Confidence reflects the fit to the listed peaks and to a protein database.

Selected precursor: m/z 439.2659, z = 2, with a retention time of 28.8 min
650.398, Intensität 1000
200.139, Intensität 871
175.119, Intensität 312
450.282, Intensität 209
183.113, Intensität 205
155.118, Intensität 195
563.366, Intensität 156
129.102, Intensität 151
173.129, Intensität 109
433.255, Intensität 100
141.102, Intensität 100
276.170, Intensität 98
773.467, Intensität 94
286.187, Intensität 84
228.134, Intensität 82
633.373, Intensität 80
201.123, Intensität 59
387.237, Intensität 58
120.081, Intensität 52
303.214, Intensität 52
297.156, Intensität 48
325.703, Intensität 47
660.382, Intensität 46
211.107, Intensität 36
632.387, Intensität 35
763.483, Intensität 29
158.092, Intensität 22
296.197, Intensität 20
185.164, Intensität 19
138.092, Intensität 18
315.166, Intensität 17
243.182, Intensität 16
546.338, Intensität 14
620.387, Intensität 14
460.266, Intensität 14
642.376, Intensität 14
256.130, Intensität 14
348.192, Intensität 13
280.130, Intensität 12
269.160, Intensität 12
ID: NISIFKR (very strong)
Calculated monoisotopic mass: 876.5181 Da; Error: -1.0 ppm; Share of listed intensity explained: 82%; Bond coverage: 6 of 6
Fragment matches: immonium F (120.081), y1-17 (158.092), int. IS-28 (173.129), y1 (175.119), int. IS-18 (183.113), a2 (200.139), int. IS (201.123), b2-17 (211.107), b2 (228.134), int. FK (276.170), y2-17 (286.187), b3-18 (297.156), y2 (303.214), b3 (315.166), y5^2+ (325.703), int. SIF (348.192), y3-17 (433.255), y3 (450.282), y4-17 (546.338), y4 (563.366), y5-18 (632.387), y5-17 (633.373), y5 (650.398), y6 (763.483)

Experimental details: Fragmentation: HCD. The sample consists of synthetic peptides.